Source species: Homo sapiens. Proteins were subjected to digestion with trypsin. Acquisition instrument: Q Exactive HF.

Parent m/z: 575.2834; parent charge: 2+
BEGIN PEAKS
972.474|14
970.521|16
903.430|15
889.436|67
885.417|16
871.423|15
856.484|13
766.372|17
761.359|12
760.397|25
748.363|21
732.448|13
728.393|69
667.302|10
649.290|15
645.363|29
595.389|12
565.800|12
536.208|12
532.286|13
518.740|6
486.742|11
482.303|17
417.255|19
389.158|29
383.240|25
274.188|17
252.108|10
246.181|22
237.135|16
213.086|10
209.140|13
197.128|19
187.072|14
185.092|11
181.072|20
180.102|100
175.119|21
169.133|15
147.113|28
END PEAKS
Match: LM[Oxidation]EDLDRNK (very strong, 99%)
Precursor error: +2.3 ppm
Explained intensity: 29%
Bonds covered: 7 of 8
Organism: Homo sapiens
Fragment ions:
BEGIN PEAKS
972.474|14 "y8-CH4SO"
970.521|16 "?"
903.430|15 "?"
889.436|67 "y7"
885.417|16 "?"
871.423|15 "y7-H2O"
856.484|13 "?"
766.372|17 "?"
761.359|12 "?"
760.397|25 "y6"
748.363|21 "?"
732.448|13 "?"
728.393|69 "?"
667.302|10 "?"
649.290|15 "?"
645.363|29 "y5"
595.389|12 "?"
565.800|12 "?"
536.208|12 "?"
532.286|13 "y4"
518.740|6 "y8++"
486.742|11 "y8-CH4SO++"
482.303|17 "?"
417.255|19 "y3"
389.158|29 "?"
383.240|25 "?"
274.188|17 "?"
252.108|10 "?"
246.181|22 "?"
237.135|16 "?"
213.086|10 "?"
209.140|13 "?"
197.128|19 "b2-CH4SO"
187.072|14 "?"
185.092|11 "?"
181.072|20 "?"
180.102|100 "?"
175.119|21 "?"
169.133|15 "?"
147.113|28 "y1"
END PEAKS